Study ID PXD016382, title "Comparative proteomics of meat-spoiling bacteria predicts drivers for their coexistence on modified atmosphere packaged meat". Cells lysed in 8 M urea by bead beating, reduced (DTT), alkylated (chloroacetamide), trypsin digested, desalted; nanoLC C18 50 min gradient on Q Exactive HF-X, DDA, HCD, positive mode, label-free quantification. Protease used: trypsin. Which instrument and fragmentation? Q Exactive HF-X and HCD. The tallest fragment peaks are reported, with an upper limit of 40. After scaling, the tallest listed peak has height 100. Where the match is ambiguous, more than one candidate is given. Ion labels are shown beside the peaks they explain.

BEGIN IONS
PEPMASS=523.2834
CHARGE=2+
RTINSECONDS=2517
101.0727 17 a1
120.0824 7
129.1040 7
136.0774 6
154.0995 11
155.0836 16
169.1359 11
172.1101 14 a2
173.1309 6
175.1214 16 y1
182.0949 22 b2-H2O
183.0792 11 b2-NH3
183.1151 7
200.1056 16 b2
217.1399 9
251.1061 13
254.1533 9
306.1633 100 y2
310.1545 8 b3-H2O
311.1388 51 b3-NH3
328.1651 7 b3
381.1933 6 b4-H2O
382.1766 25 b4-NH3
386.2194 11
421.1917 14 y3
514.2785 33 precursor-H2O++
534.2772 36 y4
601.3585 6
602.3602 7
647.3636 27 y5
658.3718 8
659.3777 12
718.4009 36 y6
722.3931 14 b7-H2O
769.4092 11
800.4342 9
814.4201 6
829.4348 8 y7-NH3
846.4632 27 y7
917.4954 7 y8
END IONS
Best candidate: QAQAILDMR
Reliability: very strong, 99%
Calculated monoisotopic mass: 1044.5386 Da
Explained intensity: 74%
Observed mass: 1044.552 Da
Order not shown by the fragments: none